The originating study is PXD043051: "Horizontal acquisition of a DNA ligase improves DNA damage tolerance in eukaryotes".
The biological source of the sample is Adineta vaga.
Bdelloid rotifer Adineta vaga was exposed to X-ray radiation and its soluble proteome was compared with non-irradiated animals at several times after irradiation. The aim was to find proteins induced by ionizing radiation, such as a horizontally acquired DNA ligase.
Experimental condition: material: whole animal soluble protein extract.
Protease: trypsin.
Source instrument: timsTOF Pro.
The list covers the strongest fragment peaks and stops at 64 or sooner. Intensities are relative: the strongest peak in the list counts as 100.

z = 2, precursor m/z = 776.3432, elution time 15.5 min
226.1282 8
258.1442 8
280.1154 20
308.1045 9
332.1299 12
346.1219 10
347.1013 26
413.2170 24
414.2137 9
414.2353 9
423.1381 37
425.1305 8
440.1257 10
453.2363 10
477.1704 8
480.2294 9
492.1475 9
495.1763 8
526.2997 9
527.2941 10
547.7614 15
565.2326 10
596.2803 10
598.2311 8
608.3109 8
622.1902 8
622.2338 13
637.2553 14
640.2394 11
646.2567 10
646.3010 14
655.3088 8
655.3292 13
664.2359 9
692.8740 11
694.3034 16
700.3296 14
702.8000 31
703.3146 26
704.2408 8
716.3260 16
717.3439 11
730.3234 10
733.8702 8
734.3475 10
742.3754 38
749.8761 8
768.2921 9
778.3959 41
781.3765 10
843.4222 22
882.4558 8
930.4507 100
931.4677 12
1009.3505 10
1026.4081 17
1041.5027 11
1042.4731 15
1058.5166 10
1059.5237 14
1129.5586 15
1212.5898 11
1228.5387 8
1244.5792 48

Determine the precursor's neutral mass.
It is 1550.672 Da, since (m/z − 1.00728) × 2 gives that value.

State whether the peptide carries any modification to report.
Yes. The peptide carries the following: carbamidomethylation on C2.

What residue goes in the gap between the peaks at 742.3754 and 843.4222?
The gap comes to 101.0468. The residue that fits is threonine (T), residue mass 101.0477.

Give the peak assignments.
258.1442: y2-H2O | 280.1154: a2 | 308.1045: b2 | 347.1013: int C[Carbamidomethyl]DA | 413.2170: y3 | 423.1381: b3 | 526.2997: y4 | 622.2338: b5 | 655.3292: y5 | 694.3034: y12-NH3 2+ | 702.8000: y12 2+ | 742.3754: y6 | 843.4222: y7 | 930.4507: y8 | 1009.3505: b9-NH3 | 1041.5027: y9-NH3 | 1058.5166: y9 | 1129.5586: y10 | 1244.5792: y11

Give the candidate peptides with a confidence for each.
FC[Carbamidomethyl]DAQSTSEIHEK
Confidence: almost certain, 99%

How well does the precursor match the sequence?
Theoretical m/z = 776.3408, thus error = +3.0 ppm.

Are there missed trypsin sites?
Zero.